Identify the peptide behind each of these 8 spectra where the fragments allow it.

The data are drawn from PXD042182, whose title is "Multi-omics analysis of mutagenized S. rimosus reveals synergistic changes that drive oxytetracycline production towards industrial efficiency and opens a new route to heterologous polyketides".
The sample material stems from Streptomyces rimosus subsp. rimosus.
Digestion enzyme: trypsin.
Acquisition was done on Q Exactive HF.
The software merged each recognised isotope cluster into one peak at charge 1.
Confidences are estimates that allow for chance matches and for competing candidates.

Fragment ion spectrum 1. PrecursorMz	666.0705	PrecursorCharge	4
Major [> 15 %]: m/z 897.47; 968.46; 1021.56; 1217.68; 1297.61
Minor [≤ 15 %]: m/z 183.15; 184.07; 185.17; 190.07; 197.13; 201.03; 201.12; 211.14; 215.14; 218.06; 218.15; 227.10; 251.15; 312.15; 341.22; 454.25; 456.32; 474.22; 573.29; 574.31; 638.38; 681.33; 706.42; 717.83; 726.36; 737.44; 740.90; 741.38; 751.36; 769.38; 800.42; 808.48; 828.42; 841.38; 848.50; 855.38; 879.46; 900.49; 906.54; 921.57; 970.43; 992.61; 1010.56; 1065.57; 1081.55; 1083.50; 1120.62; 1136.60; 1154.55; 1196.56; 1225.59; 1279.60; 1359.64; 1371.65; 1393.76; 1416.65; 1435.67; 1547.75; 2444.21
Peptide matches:
1) GC[+57.0215]GPEGDHVYLDLTHLPPEQLDAK - high
Explained intensity: 28%
Species: Streptomyces rimosus
Measured neutral mass: 2660.253 Da
Explained peaks: y(8) 897.47 | y(7) 800.42 | b(2) 218.06 | y(2) 218.15 | y(22) 2444.21 | y(9) 1010.56 | y(2)-NH3 201.12 | a(2) 190.07 | y(8)-H2O 879.46

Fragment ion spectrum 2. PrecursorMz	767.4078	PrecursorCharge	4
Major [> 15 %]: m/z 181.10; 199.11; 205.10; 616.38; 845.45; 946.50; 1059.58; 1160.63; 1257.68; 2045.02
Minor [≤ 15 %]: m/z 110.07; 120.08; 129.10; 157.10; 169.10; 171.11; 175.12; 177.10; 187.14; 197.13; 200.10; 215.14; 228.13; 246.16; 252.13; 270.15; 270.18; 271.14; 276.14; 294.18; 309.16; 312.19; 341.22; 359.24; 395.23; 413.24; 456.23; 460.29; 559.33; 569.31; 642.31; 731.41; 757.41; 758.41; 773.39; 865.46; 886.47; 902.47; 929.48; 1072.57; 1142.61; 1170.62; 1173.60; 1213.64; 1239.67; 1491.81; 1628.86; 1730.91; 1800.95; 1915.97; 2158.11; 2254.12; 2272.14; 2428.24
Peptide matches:
1) GVLAAGAVGVNIEDATHGGTAPLRPAPEQAAR - high
Explained intensity: 18%
Species: Streptomyces rimosus
Measured neutral mass: 3065.602 Da
Explained peaks: y(20) 2045.02 | y(1) 175.12 | y(18) 1800.95 | y(22) 2272.14 | y(19) 1915.97 | y(24) 2428.24 | y(15) 1491.81 | y(2) 246.16 | y(16) 1628.86 | b(3) 270.18 | y(21) 2158.11 | a(2) 129.10 | b(2) 157.10 | y(22)-H2O 2254.12 | H immonium 110.07 | y(17)^2 865.46 | b(4) 341.22

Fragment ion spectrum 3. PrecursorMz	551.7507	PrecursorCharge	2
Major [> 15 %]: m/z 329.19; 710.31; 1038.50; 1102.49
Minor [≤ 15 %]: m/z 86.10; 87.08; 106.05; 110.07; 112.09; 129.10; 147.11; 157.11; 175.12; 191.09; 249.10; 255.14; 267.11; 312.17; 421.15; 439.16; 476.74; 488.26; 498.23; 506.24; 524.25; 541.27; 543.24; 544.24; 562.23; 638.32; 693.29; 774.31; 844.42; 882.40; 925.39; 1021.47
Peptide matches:
1) RM[+15.9949]EEPDGPR - high
Explained intensity: 35%
Species: Streptomyces rimosus
Measured neutral mass: 1101.487 Da
Explained peaks: y(3) 329.19 | b(6)-CH4SO 710.31 | b(6) 774.31 | y(1) 175.12 | b(4)-CH4SO 498.23 | R-NH3 immonium 112.09 | y(5) 541.27 | y(1)-H2O 157.11 | y(8)-CH4SO 882.40 | y(3)-NH3 312.17 | b(4) 562.23 | parent-NH3^2 543.24 | y(2)-NH3 255.14

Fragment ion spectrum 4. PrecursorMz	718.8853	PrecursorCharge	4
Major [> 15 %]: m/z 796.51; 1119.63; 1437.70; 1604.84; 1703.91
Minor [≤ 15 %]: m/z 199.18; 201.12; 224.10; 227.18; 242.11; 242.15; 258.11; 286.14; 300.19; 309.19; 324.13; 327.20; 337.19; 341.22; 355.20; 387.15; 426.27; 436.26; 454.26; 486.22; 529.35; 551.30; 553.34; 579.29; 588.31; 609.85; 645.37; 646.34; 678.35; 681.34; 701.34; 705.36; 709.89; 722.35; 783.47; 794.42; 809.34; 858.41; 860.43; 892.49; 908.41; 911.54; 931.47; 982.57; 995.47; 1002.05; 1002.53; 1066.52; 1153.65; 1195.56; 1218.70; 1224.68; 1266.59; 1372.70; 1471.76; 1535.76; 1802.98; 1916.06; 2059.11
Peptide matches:
1) IIGGLITDLQEALVGLAEAHPDVAM[+15.9949]PGR - high
Explained intensity: 18%
Species: Streptomyces rimosus
Measured neutral mass: 2871.512 Da
Explained peaks: y(8) 858.41 | y(8)-CH4SO 794.42 | y(14)-CH4SO 1372.70 | y(15) 1535.76 | y(9) 995.47 | a(2) 199.18 | b(8) 783.47 | y(12) 1266.59 | y(10) 1066.52 | b(4) 341.22 | y(13)-H2O^2 681.34 | b(11) 1153.65 | y(9)-CH4SO 931.47 | y(11) 1195.56 | y(6) 646.34 | b(2) 227.18 | y(15)-CH4SO 1471.76 | y(17)^2 860.43 | b(12) 1224.68

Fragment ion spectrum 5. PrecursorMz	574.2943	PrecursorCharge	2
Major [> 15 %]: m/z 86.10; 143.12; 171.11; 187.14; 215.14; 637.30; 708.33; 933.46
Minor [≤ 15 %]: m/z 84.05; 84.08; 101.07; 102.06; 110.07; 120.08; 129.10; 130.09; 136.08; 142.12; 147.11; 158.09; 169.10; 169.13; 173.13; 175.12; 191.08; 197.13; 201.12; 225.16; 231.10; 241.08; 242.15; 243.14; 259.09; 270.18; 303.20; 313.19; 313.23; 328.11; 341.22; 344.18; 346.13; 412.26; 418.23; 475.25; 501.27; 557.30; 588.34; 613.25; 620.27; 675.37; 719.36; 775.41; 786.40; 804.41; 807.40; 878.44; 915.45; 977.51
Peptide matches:
1) TIEESLGDGVK - very high
Explained intensity: 67%
Species: Streptomyces rimosus
Measured neutral mass: 1146.574 Da
Explained peaks: a(2) 187.14 | y(9) 933.46 | LG internal 171.11 | b(2) 215.14 | L/I immonium 86.10 | LG-CO internal 143.12 | y(3) 303.20 | y(7) 675.37 | y(5) 475.25 | y(8) 804.41 | y(9)-H2O 915.45 | y(1) 147.11 | y(1)-H2O 129.10 | y(6) 588.34 | E immonium 102.06 | E-H2O immonium 84.05 | EES-H2O internal 328.11 | y(4) 418.23 | y(1)-NH3 130.09 | K-NH3 immonium 84.08 | SL internal 201.12 | EE internal 259.09 | EE-CO internal 231.10 | b(2)-H2O 197.13 | IE internal 243.14 | b(3) 344.18 | SL-CO internal 173.13 | EE-H2O internal 241.08 | y(8)-H2O 786.40 | EES internal 346.13

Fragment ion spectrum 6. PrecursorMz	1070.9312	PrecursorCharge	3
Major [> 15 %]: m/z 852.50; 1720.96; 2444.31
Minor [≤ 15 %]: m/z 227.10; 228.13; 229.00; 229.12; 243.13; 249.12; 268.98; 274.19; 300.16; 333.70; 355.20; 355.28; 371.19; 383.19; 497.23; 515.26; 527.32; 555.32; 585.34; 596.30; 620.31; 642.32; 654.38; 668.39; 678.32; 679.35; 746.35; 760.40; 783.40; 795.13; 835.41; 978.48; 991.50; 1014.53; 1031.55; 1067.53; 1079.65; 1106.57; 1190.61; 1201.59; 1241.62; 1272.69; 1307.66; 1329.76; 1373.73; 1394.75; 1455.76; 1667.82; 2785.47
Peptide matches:
1) LALAGELVPDAVNVQGGVIAEDVKPGLPLAER - high
Explained intensity: 59%
Species: Streptomyces rimosus
Measured neutral mass: 3209.772 Da
Explained peaks: y(24) 2444.31 | y(8) 852.50 | y(17) 1720.96 | b(6) 555.32 | y(20)^2 1031.55 | y(10) 1079.65 | y(5) 585.34 | VQ internal 228.13 | LAGE internal 371.19 | b(7) 668.39 | PDAVNV internal 596.30 | EL internal 243.13 | y(13) 1394.75 | y(27) 2785.47 | a(6) 527.32 | GEL internal 300.16 | PDAVN internal 497.23 | VPDA internal 383.19

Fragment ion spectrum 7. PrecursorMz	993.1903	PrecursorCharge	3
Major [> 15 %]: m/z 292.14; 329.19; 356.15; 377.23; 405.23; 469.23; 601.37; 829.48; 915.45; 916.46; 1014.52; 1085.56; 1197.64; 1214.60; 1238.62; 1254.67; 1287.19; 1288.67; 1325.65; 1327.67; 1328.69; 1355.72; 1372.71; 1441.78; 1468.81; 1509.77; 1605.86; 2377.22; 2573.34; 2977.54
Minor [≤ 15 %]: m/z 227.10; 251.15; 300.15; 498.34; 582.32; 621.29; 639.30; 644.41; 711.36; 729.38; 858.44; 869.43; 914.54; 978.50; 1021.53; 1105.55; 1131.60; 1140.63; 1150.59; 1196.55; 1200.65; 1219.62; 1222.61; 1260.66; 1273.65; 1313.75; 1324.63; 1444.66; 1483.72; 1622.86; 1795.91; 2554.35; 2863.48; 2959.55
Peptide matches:
1) LPGHPVDVVC[+57.0215]QAVHLTGGPVDLDLLAER - high
Explained intensity: 39%
Species: Streptomyces rimosus
Measured neutral mass: 2976.549 Da
Explained peaks: y(13) 1355.72 | y(24) 2573.34 | y(15) 1605.86 | y(12) 1254.67 | b(13) 1372.71 | b(4) 405.23 | b(26)-H2O^2 1328.69 | y(24)^2 1287.19 | b(14) 1509.77 | y(11) 1197.64 | a(4) 377.23 | y(5) 601.37 | y(14) 1468.81 | b(23) 2377.22 | y(7) 829.48 | PGH internal 292.14 | b(12) 1273.65 | b(15) 1622.86 | y(10) 1140.63 | b(22)^2 1131.60

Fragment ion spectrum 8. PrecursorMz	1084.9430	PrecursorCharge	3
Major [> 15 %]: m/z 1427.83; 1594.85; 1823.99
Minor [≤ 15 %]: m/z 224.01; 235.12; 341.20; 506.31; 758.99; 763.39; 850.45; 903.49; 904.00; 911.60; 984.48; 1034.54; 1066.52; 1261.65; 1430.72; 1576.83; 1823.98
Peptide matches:
1) ALLRLLSSHEIPVAHWQALIDGVPPHRAR - low
Measured neutral mass: 3251.807 Da
Explained peaks: b(16) 1823.99 | y(16) 1823.98 | b(16)-NH3^2 904.00 | y(16)-H2O^2 903.49